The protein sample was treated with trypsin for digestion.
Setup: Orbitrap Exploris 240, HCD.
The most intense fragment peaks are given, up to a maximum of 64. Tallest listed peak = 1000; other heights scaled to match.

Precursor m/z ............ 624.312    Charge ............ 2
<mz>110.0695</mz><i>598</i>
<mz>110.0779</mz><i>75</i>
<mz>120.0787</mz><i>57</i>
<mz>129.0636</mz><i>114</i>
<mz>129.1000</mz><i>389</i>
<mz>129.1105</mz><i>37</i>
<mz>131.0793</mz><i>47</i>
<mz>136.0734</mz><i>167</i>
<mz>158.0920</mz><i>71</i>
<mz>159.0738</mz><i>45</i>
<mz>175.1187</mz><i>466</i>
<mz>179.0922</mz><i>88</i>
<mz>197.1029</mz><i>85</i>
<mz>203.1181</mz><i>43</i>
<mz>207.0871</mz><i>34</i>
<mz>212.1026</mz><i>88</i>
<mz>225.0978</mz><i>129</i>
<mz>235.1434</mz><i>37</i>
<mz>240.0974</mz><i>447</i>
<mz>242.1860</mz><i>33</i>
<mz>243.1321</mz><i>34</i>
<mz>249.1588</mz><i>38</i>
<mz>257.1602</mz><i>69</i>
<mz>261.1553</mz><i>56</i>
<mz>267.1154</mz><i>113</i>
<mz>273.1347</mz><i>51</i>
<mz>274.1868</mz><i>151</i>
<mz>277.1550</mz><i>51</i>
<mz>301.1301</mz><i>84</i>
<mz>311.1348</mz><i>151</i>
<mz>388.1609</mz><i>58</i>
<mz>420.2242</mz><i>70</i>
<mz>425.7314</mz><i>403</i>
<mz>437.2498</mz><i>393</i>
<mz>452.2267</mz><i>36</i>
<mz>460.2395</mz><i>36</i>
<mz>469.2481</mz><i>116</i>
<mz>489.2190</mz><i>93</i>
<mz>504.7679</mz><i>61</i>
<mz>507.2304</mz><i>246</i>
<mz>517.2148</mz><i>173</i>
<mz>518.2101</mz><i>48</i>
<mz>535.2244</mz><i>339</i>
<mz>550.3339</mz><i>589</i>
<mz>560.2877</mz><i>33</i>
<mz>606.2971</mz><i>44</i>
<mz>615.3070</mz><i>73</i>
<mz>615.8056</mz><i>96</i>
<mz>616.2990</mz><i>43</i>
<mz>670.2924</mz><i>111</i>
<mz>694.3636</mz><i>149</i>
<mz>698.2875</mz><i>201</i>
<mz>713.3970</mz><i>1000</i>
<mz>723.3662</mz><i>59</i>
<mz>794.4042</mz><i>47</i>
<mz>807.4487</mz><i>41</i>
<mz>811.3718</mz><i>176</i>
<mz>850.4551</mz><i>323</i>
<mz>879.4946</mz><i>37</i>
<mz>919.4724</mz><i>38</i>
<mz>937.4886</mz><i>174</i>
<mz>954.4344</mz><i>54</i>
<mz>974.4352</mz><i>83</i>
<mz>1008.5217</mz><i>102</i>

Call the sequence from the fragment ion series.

Charge 2+ and m/z 624.312 put the neutral mass of the precursor at 1246.609 Da.

Series: y; read from: C-terminus; start: water plus a proton (19.018):
y1 175.1187: +156.1009 = R
y2 274.1868: +99.0681 = V
y3 437.2498: +163.0630 = Y
y4 550.3339: +113.0841 = L/I
y5 713.3970: +163.0631 = Y
y6 850.4551: +137.0581 = H
y7 937.4886: +87.0335 = S
y8 1008.5217: +71.0331 = A
Step from the final y ion to the whole peptide (MH+): 239.10 = a stretch of undetermined residues

b ladder, read from the N-terminal end, beginning with a proton (1.007):
b? 240.0974: +239.0901 = a stretch of undetermined residues
b? 311.1348: +71.0374 = A
b? 535.2244: +224.0896 = possibly H + S (order not shown)
b? 698.2875: +163.0631 = Y
b? 811.3718: +113.0843 = L/I
b? 974.4352: +163.0634 = Y
Delta mass, final b ion to full peptide (MH+ minus water): 255.17 = possibly R + V (order not shown)

Together the steps give [gap 239.0901]ASHYLYVR, with each open stretch written as its mass. L stands for leucine or isoleucine, which have the same mass.

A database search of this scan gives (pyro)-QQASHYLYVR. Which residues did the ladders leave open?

239.0901 Da is (pyro)-QQ, whose residues add up to 239.091.
Calculated mass 1246.609 Da; observed 1246.609 Da.

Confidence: 0.99
Ion assignments: imm(H) at 110.07, imm(Y) at 136.07, y1-NH3 at 158.09, y1 at 175.12, internal SH-CO at 197.10, internal SH-H2O at 207.09, a2 at 212.10, internal SH at 225.10, b2 at 240.10, internal YL-CO at 249.16, y2-NH3 at 257.16, internal HY-CO at 273.13, y2 at 274.19, internal YL at 277.16, internal HY at 301.13, b3 at 311.13, internal SHY at 388.16, y3-NH3 at 420.22, y6²⁺ at 425.73, y3 at 437.25, y7-H2O²⁺ at 460.24, y7²⁺ at 469.25, y8²⁺ at 504.77, a5 at 507.23, b5-H2O at 517.21, b5 at 535.22, y4 at 550.33, y9-NH3²⁺ at 560.29, prec-H2O²⁺ at 615.31, prec-H2O²⁺ iso1 at 615.81, a6 at 670.29, b6 at 698.29, y5 at 713.40, b7 at 811.37, y6 at 850.46, y7-H2O at 919.47, y7 at 937.49, b8 at 974.44, y8 at 1008.52